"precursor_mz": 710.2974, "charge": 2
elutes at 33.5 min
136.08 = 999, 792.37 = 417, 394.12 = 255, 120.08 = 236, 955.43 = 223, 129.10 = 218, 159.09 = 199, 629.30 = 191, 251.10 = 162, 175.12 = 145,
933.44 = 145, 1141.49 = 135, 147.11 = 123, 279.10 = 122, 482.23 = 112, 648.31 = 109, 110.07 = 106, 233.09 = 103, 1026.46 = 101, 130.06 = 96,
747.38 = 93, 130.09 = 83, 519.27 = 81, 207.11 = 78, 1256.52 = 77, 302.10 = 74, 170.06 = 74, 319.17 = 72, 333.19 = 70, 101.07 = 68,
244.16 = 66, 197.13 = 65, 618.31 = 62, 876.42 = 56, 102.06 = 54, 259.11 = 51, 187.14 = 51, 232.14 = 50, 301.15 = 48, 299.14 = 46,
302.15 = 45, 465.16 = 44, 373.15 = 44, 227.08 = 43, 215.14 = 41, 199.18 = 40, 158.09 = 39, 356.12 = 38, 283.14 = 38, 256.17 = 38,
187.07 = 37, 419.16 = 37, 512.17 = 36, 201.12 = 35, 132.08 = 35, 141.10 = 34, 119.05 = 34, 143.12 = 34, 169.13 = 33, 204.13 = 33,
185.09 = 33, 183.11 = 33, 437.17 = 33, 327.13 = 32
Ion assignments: 175.12 = y1 +R; 319.17 = y3 +GS; 482.23 = y4 +Y; 629.30 = y5 +F; 792.37 = y6 +Y; 955.43 = y7 +Y; 1026.46 = y8 +A; 1141.49 = y9 +D; 1256.52 = y10 +D; 279.10 = b2 +YD; 394.12 = b3 +D; 465.16 = b4 +A; 158.09 = y1-NH3; 302.15 = y3-NH3; 251.10 = a2; 437.17 = a4; 187.07 = int. DA; 299.14 = int. YY-CO; 302.10 = int. DDA; 327.13 = int. YY; 120.08 = immonium F; 136.08 = immonium Y
Best match: YDDAYYFYGSR (0.99)
Modifications: none | Elemental formula: C67H82N14O21 | Theoretical neutral mass: 1418.5779 Da | Precursor mass error: +1.7 ppm | Share of listed intensity explained: 56% | Backbone bonds with an ion: 9 of 10 | Organism: Homo sapiens | Observed mass: 1418.580 Da

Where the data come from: Origin (species): Homo sapiens. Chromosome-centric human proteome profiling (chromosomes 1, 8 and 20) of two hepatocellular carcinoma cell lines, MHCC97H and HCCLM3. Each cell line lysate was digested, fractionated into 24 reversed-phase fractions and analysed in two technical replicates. Sample details: run type: fraction series; strain: MHCC97H; material: cells; health: hepatocellular carcinoma; method: Q Exactive, data-dependent LC-MS/MS. Tandem mass spectra were obtained by HCD.